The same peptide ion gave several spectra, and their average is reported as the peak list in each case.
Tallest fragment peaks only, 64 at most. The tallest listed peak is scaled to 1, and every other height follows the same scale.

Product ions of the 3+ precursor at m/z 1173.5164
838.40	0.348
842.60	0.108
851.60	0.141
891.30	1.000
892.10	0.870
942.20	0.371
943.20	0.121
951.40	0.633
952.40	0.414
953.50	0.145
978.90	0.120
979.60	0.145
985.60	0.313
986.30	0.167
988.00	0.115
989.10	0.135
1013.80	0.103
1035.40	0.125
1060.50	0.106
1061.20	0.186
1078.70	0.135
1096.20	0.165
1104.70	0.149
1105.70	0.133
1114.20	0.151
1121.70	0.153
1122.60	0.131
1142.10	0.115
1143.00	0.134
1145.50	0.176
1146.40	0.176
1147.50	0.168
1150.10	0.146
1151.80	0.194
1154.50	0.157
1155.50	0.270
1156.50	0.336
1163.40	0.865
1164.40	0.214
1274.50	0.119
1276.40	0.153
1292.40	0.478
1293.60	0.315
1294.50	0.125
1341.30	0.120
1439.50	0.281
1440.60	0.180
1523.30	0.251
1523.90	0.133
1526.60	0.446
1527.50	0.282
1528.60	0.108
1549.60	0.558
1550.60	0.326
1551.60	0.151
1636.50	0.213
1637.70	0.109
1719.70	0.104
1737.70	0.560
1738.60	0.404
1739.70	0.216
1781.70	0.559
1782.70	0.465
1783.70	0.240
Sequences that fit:
* GETSVTNDKQSESSVSTPSASFEPDIC[Carbamidomethyl]ESAESR (0.99)
Formula: C141H224N40O63S
Explained intensity: 63%
Backbone bonds with an ion: 14 of 32
From protein: UBX domain-containing protein 4 (Ubxn4, Q5HZY0)
Residues whose order the peaks leave open: G1-V5, T6-Q10, S11-E12, P18-A20, P24-D25, C27-R33
Interpreted peaks:
838.40,y7
891.30,y16^2+
942.20,y17^2+
951.40,y8
952.40,y8 iso1
985.60,y18^2+
988.00,b20-H2O^2+
1035.40,y19^2+
1060.50,b10
1078.70,y20^2+
1114.20,b22^2+
1163.40,y10
1164.40,y10 iso1
1274.50,y11-H2O
1276.40,b12
1292.40,y11
1293.60,y11 iso1
1341.30,b26^2+
1439.50,y12
1440.60,y12 iso1
1523.30,y28^2+
1526.60,y13
1527.50,y13 iso1
1549.60,b15
1550.60,b15 iso1
1719.70,b17-H2O
1737.70,b17
1738.60,b17 iso1
1781.70,y16
1782.70,y16 iso1

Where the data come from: Sample organism: Rattus norvegicus. Peptides were fragmented with CID. Fragment tolerance: 0.5 m/z.